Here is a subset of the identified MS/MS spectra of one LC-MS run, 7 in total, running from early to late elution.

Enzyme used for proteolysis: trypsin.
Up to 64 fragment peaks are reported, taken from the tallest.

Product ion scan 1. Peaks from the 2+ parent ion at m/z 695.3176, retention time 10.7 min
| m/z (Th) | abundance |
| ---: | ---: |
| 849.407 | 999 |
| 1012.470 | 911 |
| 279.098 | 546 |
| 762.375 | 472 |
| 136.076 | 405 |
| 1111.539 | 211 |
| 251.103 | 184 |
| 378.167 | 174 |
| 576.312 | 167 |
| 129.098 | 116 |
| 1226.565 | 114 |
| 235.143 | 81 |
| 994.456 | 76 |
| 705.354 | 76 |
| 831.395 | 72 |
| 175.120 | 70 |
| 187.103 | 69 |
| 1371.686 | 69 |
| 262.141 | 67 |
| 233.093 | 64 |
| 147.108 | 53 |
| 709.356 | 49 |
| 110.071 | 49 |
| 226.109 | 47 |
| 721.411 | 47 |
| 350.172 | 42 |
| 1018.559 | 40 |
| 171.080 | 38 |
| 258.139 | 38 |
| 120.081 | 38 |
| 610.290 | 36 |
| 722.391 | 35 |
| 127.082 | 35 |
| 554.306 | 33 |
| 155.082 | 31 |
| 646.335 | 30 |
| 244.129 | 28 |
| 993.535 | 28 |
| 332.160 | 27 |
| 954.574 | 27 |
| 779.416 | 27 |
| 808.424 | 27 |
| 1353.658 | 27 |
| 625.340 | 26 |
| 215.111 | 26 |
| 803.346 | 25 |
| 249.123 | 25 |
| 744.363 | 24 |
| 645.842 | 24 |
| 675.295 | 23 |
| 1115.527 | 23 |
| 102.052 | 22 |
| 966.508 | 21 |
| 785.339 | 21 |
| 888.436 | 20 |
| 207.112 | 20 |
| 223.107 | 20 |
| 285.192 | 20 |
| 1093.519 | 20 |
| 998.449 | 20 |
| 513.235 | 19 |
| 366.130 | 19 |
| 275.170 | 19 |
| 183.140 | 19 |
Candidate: YDVYSGESQVSR (high)
Peak identities:
136.076 imm. Y
175.120 y1
251.103 a2
279.098 b2
350.172 a3
378.167 b3
576.312 y5
705.354 y6
744.363 y7-H2O
762.375 y7
831.395 y8-H2O
849.407 y8
994.456 y9-H2O
1012.470 y9
1093.519 y10-H2O
1111.539 y10
1226.565 y11

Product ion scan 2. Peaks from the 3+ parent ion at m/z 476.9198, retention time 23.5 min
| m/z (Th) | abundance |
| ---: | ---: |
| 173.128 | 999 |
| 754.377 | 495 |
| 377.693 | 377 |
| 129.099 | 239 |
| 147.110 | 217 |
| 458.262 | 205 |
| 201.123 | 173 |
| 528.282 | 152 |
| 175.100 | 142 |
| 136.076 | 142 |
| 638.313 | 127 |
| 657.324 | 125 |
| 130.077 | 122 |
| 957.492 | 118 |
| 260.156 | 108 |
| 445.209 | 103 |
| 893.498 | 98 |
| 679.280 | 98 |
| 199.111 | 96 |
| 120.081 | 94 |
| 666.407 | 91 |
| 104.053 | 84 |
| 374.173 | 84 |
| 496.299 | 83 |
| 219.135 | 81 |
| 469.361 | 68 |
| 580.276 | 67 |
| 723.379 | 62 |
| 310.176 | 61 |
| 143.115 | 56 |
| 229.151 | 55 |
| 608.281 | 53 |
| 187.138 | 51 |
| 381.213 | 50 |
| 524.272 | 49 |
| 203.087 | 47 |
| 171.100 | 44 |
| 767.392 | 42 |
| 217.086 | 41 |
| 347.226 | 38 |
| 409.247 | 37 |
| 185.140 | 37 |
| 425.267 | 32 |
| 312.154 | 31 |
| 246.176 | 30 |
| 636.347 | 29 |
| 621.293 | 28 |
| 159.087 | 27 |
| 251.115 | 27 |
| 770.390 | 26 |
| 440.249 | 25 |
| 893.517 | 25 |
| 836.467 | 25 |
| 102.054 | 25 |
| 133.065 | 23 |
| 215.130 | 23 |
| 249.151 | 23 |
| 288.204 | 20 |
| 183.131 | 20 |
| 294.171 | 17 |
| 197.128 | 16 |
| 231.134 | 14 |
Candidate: MAGLVGSM[Oxidation]GIAHLR (fairly high)
Peak identities:
104.053 imm. M
203.087 b2
288.204 y2
425.267 y3
496.299 y4
666.407 y6
893.498 y9-CH4SO
957.492 y9
Apparently also in the isolation window: SIPEFAYK, charge 2, m/z 477.75; its peaks: b2 201.123, y2 310.176, y3 381.213, y4 528.282, y5 657.324, y6 754.377

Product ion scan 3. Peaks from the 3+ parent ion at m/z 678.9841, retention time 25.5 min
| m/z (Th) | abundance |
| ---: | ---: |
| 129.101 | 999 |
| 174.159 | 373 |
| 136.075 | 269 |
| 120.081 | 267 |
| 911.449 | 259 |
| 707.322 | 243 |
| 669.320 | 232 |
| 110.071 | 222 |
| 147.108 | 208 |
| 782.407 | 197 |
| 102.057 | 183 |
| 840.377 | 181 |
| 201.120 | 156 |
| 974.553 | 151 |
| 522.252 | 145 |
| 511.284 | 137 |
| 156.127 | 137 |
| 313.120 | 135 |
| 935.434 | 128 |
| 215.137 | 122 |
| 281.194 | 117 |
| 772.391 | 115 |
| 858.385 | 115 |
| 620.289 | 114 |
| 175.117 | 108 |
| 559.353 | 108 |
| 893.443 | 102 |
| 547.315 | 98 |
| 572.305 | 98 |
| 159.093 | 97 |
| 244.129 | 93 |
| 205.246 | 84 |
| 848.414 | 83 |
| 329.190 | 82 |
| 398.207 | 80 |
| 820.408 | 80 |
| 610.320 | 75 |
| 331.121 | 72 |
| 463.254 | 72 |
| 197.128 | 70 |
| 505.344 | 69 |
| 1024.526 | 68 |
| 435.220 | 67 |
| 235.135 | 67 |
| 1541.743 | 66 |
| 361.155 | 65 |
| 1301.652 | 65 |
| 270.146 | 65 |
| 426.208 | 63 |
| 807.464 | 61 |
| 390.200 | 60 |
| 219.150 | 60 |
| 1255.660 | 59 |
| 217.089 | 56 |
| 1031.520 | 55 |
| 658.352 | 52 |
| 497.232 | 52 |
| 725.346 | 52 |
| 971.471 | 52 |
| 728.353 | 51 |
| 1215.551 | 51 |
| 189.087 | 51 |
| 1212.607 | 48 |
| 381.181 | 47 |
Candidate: EAGKEIDDLEDLSTENEK (fairly high)
Peak identities:
102.057 a1
390.200 y3
497.232 b5-H2O
610.320 b6-H2O
620.289 y5
707.322 y6
725.346 b7-H2O
820.408 y7
840.377 b8-H2O
858.385 b8
935.434 y8
971.471 b9
1215.551 b11
Apparently also in the isolation window: ESNIELFSSNSK, charge 2, m/z 677.83; its peaks: y4 435.220, y5 522.252, y6 669.320, y7 782.407, y8 911.449

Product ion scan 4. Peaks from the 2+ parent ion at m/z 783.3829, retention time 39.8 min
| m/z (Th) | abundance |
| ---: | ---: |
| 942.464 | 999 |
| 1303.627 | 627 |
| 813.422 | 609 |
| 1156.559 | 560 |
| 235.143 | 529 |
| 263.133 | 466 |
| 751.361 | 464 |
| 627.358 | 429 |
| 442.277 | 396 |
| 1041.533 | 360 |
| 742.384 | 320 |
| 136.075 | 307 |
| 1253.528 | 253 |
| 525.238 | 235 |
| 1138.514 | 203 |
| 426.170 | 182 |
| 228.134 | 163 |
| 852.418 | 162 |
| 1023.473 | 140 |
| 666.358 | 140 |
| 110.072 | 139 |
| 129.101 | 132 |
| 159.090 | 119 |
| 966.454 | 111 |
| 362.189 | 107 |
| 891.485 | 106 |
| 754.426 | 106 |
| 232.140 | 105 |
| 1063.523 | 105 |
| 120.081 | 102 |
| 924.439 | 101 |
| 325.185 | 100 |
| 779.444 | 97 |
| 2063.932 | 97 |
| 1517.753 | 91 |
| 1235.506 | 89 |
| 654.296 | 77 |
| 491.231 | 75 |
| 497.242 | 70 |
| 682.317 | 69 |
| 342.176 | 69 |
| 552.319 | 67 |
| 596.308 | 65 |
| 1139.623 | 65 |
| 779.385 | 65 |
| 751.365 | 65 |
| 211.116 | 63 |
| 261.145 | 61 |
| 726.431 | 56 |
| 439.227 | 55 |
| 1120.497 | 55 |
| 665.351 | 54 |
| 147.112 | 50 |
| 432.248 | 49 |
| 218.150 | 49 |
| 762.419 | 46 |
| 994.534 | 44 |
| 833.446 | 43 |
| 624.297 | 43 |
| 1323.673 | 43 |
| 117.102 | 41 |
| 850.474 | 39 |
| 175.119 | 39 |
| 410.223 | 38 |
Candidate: VYFDVEADGQPLGR (high)
Peak identities:
120.081 imm. F
136.075 imm. Y
175.119 y1
232.140 y2
235.143 a2
442.277 y4
497.242 a4
525.238 b4
596.308 a5
624.297 b5
627.358 y6
742.384 y7
813.422 y8
942.464 y9
1041.533 y10
1156.559 y11
1303.627 y12

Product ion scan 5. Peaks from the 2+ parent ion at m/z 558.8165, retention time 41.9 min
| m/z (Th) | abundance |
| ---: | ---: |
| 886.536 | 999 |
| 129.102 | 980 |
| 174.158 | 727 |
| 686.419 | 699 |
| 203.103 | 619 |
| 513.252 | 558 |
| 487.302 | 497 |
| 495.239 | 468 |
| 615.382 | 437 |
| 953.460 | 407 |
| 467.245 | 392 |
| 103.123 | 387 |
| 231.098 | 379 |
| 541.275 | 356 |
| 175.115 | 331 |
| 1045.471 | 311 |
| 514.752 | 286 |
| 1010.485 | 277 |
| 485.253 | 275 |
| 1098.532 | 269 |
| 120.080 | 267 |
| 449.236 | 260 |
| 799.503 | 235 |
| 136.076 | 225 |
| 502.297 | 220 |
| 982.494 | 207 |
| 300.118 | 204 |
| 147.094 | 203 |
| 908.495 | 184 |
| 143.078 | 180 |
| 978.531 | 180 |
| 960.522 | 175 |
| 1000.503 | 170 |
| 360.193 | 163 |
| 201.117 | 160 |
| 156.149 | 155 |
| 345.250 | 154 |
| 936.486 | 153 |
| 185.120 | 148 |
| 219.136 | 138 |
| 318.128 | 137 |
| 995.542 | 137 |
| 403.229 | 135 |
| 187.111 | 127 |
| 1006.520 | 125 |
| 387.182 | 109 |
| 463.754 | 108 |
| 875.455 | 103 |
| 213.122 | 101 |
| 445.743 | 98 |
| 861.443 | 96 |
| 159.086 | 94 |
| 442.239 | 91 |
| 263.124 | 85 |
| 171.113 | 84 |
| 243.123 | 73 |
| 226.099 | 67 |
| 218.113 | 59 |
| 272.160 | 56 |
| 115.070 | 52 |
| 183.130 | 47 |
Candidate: TESLALVIDR (high)
Peak identities:
203.103 a2
231.098 b2
272.160 internal SLA
300.118 b3-H2O
318.128 b3
403.229 y3
502.297 y4
615.382 y5
686.419 y6
799.503 y7
886.536 y8

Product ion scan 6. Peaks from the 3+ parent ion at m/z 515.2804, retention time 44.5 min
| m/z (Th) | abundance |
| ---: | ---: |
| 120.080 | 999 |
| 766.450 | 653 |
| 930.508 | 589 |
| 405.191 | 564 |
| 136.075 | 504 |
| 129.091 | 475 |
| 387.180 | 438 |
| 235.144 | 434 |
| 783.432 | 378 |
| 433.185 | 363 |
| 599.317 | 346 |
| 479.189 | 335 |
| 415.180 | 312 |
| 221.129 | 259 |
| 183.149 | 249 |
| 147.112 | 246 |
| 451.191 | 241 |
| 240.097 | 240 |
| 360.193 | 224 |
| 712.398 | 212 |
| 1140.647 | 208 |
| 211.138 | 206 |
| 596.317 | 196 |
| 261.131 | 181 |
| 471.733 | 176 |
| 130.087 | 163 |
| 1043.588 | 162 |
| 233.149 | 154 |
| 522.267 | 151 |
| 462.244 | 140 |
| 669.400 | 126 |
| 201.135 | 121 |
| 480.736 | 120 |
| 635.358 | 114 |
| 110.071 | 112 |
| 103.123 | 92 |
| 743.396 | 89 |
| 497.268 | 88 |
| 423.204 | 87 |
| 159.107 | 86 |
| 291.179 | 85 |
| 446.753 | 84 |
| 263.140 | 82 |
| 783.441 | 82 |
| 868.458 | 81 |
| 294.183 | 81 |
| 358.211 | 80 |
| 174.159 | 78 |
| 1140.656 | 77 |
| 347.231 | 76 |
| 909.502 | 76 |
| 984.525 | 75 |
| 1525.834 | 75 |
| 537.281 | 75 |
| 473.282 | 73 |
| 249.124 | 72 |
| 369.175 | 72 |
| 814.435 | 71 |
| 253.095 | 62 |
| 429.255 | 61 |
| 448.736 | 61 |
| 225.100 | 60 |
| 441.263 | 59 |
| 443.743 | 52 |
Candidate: QQFPLFAIHDTVK (high)
Peak identities:
110.071 imm. H
120.080 imm. F
130.087 y1-NH3
147.112 y1
240.097 b2-NH3
347.231 y3
358.211 internal FPL
596.317 b5-H2O
599.317 y5
635.358 y11-H2O++
712.398 y6
743.396 b6-H2O
783.432 y7
814.435 b7-H2O
930.508 y8
1043.588 y9
1140.647 y10

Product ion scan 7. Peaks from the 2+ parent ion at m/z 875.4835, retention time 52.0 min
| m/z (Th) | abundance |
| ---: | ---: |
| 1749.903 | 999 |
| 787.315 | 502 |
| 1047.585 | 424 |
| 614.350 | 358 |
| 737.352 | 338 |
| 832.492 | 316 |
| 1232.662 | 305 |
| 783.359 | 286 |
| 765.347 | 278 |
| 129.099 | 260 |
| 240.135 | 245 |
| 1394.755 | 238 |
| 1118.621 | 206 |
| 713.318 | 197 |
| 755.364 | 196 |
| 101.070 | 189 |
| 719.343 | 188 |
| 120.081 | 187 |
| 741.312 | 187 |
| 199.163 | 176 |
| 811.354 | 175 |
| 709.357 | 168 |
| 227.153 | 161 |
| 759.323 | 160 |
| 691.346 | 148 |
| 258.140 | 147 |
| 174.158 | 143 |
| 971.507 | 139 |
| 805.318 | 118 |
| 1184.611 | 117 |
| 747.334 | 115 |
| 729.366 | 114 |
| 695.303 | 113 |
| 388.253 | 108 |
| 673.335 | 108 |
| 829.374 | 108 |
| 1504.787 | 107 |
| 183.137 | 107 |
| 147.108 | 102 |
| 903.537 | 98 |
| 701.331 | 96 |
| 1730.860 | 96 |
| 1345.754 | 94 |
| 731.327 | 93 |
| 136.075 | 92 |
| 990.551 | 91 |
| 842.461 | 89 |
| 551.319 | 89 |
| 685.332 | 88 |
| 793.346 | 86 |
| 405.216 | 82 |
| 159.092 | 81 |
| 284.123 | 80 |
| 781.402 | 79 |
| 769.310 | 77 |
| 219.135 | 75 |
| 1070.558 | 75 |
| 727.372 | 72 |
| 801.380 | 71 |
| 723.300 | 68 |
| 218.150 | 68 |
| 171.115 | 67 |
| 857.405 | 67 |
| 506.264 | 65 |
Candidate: ASVFLNAGSAPLAYAVAK (high)
Peak identities:
120.081 imm. F
136.075 imm. Y
218.150 y2
240.135 b3-H2O
258.140 b3
388.253 y4
405.216 b4
551.319 y5
832.492 y8
903.537 y9
990.551 y10
1047.585 y11
1118.621 y12
1232.662 y13
1345.754 y14